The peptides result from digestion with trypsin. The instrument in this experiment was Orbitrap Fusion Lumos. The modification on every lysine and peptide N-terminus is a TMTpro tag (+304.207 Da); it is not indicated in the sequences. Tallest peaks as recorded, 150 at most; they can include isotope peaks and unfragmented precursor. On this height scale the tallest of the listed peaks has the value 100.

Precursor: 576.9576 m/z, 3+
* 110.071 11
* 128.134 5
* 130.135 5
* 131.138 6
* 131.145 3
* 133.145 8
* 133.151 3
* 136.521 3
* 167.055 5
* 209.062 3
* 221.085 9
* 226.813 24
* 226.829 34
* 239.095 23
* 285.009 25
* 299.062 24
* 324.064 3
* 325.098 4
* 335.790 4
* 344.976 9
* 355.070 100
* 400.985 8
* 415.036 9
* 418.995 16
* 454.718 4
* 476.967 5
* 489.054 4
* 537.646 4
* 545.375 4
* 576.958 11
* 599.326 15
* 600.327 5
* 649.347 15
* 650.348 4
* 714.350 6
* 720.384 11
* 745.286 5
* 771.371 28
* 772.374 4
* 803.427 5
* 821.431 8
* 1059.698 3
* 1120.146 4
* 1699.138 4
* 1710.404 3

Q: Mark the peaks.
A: 599.326 is y5, 714.350 is y6 +N[Deamidated], 771.371 is y7 +G, 454.718 is y8^2+ +H, 649.347 is b3 +TQD, 720.384 is b4 +A, 821.431 is b5 +T, 803.427 is b5-H2O, 576.958 is prec^3+, 110.071 is H immonium, 128.134 is reporter, 130.135 is reporter, 131.138 is reporter, 131.145 is reporter, 133.145 is reporter, 133.151 is reporter, 600.327 is y5 13C, 650.348 is b3 13C, 772.374 is y7 13C

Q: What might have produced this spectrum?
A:
#1 TQDATHGN[Deamidated]SLSHR | 99%

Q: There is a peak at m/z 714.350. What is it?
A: m/z: 714.350 | Ion: y6 | Description: the last 6 residues (NSLSHR), charge 1+

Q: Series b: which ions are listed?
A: b3, b4 and b5.